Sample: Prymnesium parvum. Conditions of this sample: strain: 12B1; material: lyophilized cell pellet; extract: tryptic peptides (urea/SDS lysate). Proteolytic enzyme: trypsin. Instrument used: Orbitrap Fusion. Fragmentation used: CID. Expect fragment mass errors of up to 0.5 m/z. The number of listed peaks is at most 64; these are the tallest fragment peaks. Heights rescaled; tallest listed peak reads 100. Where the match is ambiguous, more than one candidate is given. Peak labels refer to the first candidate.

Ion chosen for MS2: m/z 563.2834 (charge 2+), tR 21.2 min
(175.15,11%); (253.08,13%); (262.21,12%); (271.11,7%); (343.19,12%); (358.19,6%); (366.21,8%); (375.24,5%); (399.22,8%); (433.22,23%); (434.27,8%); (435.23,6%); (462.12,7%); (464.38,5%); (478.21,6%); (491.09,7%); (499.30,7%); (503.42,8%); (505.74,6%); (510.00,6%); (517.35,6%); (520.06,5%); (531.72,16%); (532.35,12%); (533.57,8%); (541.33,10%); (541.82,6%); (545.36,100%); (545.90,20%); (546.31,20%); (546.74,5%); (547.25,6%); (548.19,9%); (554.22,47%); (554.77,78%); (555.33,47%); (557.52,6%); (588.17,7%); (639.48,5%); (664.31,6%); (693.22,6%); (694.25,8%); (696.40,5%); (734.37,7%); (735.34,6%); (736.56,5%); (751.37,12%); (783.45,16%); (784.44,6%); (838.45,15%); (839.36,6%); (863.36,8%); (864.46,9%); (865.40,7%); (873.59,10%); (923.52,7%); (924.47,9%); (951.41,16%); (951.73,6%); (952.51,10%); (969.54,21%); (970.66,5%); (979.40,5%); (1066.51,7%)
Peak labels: 175.15 (y(1)); 375.24 (y(3)); 639.48 (y(5)); 696.40 (y(6)); 783.45 (y(7)); 969.54 (y(9)); 343.19 (b(3)); 588.17 (b(6)); 751.37 (b(7)); 838.45 (b(8)); 951.41 (b(9)); 271.11 (y(2)-NH3); 358.19 (y(3)-NH3); 734.37 (b(7)-NH3); 923.52 (a(9)); 554.77 (precursor-H2O 2+); 784.44 (y(7) M+1); 839.36 (b(8) M+1); 970.66 (y(9) M+1)
Putative peptide: RGESGTYSLR - 0.99
Mods: none
Precursor mass error: -4.6 ppm
Share of listed intensity explained: 31%
Cleavages seen: 8 of 9
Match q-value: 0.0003
Source protein: Procollagen-proline 4-dioxygenase (AB1Y20_004276, A0AB34J8P0)
Residues: 152-161
Species: Prymnesium parvum
Stretches of unproven order: G2-E3